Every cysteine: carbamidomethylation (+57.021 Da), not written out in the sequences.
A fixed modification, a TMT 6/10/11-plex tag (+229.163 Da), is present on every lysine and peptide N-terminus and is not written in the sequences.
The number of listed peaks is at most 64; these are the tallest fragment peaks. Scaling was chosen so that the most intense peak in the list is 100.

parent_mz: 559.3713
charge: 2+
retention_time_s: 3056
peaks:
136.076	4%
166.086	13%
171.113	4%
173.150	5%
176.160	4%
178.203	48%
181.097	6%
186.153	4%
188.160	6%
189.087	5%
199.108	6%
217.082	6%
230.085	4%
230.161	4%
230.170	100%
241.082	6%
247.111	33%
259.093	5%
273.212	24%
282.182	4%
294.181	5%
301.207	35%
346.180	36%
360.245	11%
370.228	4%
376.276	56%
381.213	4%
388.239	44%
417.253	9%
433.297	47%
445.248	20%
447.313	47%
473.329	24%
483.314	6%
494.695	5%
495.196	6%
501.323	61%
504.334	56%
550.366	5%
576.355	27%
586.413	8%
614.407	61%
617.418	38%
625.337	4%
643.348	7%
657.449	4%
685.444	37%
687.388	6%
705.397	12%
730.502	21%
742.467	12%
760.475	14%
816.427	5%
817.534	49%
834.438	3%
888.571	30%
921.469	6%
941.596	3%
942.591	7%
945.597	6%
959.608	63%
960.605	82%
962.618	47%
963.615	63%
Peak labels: 376.276: y1 +K; 433.297: y2 +G; 504.334: y3 +A; 617.418: y4 +L; 730.502: y5 +L; 817.534: y6 +S; 301.207: b1 +A; 388.239: b2 +S; 501.323: b3 +L; 614.407: b4 +L; 685.444: b5 +A; 742.467: b6 +G; 370.228: b2-H2O; 483.314: b3-H2O; 273.212: a1; 360.245: a2; 473.329: a3; 586.413: a4; 657.449: a5; 550.366: p-H2O(2+); 230.170: whole tag
Putative IDs:
1. ASLLAGK, confident, 99%
PTMs: only the fixed ones
Monoisotopic mass: 1116.7272 Da
Error: +0.7 ppm
Backbone bonds with an ion: 6 of 6
Observed mass: 1116.728 Da
Order not shown by the fragments: none

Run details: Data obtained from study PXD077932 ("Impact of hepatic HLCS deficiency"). The sample comes from Mus musculus. Recorded for this sample: run type: fraction series; material: liver; genotype: Hlcs floxed; time: 24 h fasted; tmt mix: eGFP-injected control and iCre-injected Hlcs liver knockout; fraction: 12. Digestion of the proteins employed trypsin. How were the spectra acquired? On Orbitrap Fusion Lumos, using HCD.